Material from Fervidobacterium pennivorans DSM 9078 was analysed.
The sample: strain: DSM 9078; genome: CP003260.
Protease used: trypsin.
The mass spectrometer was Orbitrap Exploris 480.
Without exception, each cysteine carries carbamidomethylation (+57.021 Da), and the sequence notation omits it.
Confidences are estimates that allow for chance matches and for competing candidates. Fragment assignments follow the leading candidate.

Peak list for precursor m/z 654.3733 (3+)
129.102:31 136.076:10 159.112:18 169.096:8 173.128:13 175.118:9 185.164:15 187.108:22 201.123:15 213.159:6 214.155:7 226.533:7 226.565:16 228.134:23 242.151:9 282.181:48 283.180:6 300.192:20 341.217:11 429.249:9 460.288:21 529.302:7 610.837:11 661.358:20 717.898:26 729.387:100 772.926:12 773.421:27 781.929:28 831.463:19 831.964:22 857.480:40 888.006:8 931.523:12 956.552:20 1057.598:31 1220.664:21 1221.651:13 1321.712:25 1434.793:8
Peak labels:
| m/z | ion |
|---|---|
| 175.118 | y1 |
| 460.288 | y4 |
| 729.387 | y7 |
| 857.480 | y8 |
| 429.249 | y8(2+) |
| 956.552 | y9 |
| 1057.598 | y10 |
| 529.302 | y10(2+) |
| 1220.664 | y11 |
| 610.837 | y11(2+) |
| 1321.712 | y12 |
| 661.358 | y12(2+) |
| 1434.793 | y13 |
| 717.898 | y13(2+) |
| 781.929 | y14(2+) |
| 831.463 | y15(2+) |
| 888.006 | y16(2+) |
| 931.523 | y17(2+) |
| 187.108 | b2 |
| 300.192 | b3 |
| 772.926 | y14-H2O(2+) |
| 773.421 | y14-NH3(2+) |
| 169.096 | b2-H2O |
| 282.181 | b3-H2O |
| 159.112 | a2 |
| 173.128 | internal SL-CO |
| 185.164 | internal LV-CO |
| 201.123 | internal SL |
| 213.159 | internal LV |
| 214.155 | internal QL-CO |
| 228.134 | internal VQ |
| 242.151 | internal QL |
| 341.217 | internal LVQ |
| 136.076 | imm(Y) |
| 831.964 | y15(2+) M+1 |
Proposed peptides:
1. VSLVQLTYTVKPGDTLAR, probability 99%
PTMs: none
Theoretical neutral mass: 1960.0993 Da
Explained intensity: 91%
Cleavages seen: 13 of 17
Taxon: Fervidobacterium pennivorans
Order taken from the database: P12-D14, T15-A17